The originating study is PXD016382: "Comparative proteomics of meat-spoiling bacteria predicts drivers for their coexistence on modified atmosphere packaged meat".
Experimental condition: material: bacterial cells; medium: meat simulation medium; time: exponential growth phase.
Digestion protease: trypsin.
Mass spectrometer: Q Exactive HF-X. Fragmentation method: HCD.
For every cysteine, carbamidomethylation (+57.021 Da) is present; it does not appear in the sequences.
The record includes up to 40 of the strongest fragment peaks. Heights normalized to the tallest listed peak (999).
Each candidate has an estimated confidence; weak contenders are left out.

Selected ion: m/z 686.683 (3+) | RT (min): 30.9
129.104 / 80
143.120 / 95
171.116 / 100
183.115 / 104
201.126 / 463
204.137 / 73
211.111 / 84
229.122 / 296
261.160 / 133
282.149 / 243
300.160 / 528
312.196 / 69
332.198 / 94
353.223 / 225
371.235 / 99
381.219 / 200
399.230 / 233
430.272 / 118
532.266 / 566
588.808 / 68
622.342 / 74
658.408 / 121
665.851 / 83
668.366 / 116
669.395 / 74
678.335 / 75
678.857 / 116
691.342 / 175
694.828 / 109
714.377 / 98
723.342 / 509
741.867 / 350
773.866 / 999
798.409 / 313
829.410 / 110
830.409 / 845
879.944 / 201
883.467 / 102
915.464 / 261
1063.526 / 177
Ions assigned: 204.137 [y2 +GK]; 261.160 [y3 +G]; 332.198 [y4 +A]; 678.335 [y7 +M[Oxidation]AQ]; 694.828 [y15++]; 723.342 [y16++ +G]; 773.866 [y17++ +T]; 830.409 [y18++ +I]; 879.944 [y19++ +V]; 915.464 [y20++ +A]; 229.122 [b2 +EV]; 300.160 [b3 +A]; 399.230 [b4 +V]; 129.104 [y1-H2O]; 691.342 [y16-CH4SO++]; 741.867 [y17-CH4SO++]; 798.409 [y18-CH4SO++]; 883.467 [y20-CH4SO++]; 211.111 [b2-H2O]; 282.149 [b3-H2O]; 381.219 [b4-H2O]; 201.126 [a2]; 371.235 [a4]; 143.120 [int(VA-CO)]; 171.116 [int(VA)]
Sequences that fit:
- EVAVITGGNGGGRPDM[Oxidation]AQAGGK: 0.90
Molecular formula: C83H140N28O31S; Calculated monoisotopic mass: 2056.9960 Da; Explained intensity: 76%; Bond coverage: 10 of 21; Source protein: Alanine--tRNA ligase (alaS, A0A1D2KAI1); Position in protein: 842-863